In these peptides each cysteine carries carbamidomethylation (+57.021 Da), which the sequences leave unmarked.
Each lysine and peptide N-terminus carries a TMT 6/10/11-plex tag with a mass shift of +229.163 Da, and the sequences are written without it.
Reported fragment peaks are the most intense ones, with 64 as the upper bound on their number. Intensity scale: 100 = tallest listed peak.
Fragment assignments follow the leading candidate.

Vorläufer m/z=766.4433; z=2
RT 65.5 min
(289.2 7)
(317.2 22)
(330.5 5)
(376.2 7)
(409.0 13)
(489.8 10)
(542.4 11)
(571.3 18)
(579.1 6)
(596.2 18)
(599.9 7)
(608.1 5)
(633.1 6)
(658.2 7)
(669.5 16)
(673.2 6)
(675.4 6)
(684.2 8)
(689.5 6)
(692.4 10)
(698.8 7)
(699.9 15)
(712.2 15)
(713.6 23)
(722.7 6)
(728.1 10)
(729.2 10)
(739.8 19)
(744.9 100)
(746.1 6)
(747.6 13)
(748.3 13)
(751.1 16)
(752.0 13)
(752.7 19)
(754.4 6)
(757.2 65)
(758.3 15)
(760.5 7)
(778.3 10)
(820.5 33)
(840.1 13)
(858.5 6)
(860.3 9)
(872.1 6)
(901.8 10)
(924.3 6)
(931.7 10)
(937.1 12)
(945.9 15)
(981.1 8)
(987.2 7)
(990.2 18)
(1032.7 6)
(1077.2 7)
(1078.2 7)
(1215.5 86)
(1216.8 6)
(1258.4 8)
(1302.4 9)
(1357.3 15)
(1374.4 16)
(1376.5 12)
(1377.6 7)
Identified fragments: 289.2: a1 | 317.2: b1 | 608.1: y12(2+) | 684.2: a5 | 692.4: y6 | 712.2: b5 | 751.1: b6-18 | 757.2: prec-18(2+) | 820.5: y8 | 840.1: b7 | 987.2: b8 | 990.2: y10 | 1215.5: y12 | 1258.4: b11 | 1357.3: b12
Top candidate: SPQGLGAFTAVVR
Probability: 99%
Mods: only the fixed ones; Chemical formula: C66[13C]4H115N18[15N]O19; Calculated monoisotopic mass: 1530.8721 Da; Share of listed intensity explained: 36%; Backbone bonds with an ion: 7 of 12; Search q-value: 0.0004; Protein match: Receptor-type tyrosine-protein phosphatase S (Ptprs, B0V2N1); Residues: 585-597; Taxon: Mus musculus

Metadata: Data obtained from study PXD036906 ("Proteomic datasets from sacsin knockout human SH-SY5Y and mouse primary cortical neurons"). The origin of the sample is Mus musculus. Proteolysis: trypsin. Note that fragmentation was by CID. Fragment tolerance: 0.5 m/z.